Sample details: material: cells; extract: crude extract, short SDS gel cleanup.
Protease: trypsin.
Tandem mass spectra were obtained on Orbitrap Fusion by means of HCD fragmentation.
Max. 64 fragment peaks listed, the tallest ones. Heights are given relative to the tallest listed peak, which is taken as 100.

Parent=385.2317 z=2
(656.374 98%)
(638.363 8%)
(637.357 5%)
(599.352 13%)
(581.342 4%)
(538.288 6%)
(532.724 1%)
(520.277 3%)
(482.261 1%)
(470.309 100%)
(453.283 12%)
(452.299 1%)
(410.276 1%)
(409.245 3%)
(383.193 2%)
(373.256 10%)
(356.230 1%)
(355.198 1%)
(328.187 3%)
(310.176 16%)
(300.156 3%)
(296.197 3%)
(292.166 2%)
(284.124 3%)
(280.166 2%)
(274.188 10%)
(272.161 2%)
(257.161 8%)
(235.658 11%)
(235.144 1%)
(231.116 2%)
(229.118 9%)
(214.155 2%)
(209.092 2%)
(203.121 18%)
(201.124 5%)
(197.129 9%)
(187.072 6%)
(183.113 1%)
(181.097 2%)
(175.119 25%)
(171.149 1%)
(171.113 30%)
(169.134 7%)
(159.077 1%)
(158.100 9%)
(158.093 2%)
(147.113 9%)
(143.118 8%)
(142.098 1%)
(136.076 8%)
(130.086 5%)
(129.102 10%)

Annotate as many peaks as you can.
175.12 -> y1 | 274.19 -> y2 | 373.26 -> y3 | 470.31 -> y4 | 235.66 -> y4^2+ | 599.35 -> y5 | 656.37 -> y6 | 171.11 -> b2 | 300.16 -> b3 | 158.09 -> y1-NH3 | 257.16 -> y2-NH3 | 356.23 -> y3-NH3 | 452.30 -> y4-H2O | 453.28 -> y4-NH3 | 581.34 -> y5-H2O | 638.36 -> y6-H2O | 143.12 -> a2 | 272.16 -> a3 | 159.08 -> internal GE-CO | 169.13 -> internal PV-CO | 187.07 -> internal GE | 197.13 -> internal PV | 284.12 -> internal GEP | 296.20 -> internal PVV | 383.19 -> internal GEPV

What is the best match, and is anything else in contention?
IGEPVVR (confidence 0.99)

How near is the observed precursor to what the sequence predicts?
The error is -0.7 ppm, given a calculated m/z of 385.2320.

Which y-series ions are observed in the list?
y1, y2, y3, y4, y5 and y6.